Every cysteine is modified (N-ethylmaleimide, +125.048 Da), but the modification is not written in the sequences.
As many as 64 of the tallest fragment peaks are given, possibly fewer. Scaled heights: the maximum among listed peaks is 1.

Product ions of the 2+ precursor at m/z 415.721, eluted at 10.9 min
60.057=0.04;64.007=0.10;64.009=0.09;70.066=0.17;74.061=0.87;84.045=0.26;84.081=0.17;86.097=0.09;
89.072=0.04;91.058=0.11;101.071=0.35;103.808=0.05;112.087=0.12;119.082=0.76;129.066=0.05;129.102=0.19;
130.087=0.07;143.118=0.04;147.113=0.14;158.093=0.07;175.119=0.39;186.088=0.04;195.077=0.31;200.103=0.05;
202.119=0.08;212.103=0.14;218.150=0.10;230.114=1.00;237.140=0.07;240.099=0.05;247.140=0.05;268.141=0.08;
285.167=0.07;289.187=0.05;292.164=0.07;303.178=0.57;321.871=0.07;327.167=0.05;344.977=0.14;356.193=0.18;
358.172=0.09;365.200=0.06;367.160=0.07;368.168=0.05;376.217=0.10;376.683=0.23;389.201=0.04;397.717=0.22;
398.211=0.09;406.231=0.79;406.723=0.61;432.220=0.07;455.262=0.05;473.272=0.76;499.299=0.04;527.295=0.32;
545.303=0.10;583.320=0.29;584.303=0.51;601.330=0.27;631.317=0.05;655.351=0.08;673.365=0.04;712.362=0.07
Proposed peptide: TQQPSAAK
Probability correct: 99%
Runners-up: none
Modifications: none
Formula: C34H59N11O13
Theoretical neutral mass: 829.4294 Da
Share of listed intensity explained: 50%
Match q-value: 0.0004
From protein: Brahma associated protein 155 kDa (mor, Q9VF03)
Residues: 575-582
Organism: Drosophila melanogaster
Observed mass: 829.427 Da
Explained peaks:
y1	147.113
y2	218.150
y3	289.187
y4	376.217
y5	473.272
y5++	237.140
y6	601.330
y7++	365.200
b2	230.114
b3	358.172
y1-H2O	129.102
y1-NH3	130.087
y5-H2O	455.262
y6-H2O	583.320
y6-NH3	584.303
y6-H2O++	292.164
y7-NH3	712.362
y7-H2O++	356.193
b2-H2O	212.103
a1	74.061
a2	202.119
internal-PSAA	327.167
imm P	70.066
imm Q-NH3	84.045
imm K-NH3	84.081
imm Q	101.071

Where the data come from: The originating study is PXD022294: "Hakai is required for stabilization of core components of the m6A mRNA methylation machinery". Taxonomy: Drosophila melanogaster. S2R+ cells depleted by dsRNA over 6 days, MG132 for 6 h before RIPA lysis; SILAC heavy/light lysates mixed 1:1, in-gel trypsin digestion, C18 StageTips; LC-MS/MS on Q Exactive Plus, MaxQuant quantification. Peptides were produced with trypsin as the protease. Recorded with HCD fragmentation (instrument: Q Exactive Plus).